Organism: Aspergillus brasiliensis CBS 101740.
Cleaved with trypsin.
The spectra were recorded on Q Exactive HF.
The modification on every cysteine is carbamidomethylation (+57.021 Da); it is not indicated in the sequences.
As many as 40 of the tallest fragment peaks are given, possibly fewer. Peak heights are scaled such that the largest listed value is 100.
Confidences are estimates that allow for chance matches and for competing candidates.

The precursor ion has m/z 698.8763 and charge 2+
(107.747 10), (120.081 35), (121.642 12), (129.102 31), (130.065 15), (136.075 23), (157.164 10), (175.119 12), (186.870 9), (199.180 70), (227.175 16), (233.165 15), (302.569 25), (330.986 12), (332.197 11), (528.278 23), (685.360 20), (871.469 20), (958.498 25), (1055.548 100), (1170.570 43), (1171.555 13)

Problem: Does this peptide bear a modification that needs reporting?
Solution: No modifications to list.

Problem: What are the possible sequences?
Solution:
- LIDPSSVSYIFR (almost certain)

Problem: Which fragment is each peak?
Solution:
imm. F: 120.08
imm. Y: 136.08
y1+: 175.12
a2+: 199.18
b2+: 227.18
y9++: 528.28
y5+: 685.36
y7+: 871.47
y8+: 958.50
y9+: 1055.55
y10+: 1170.57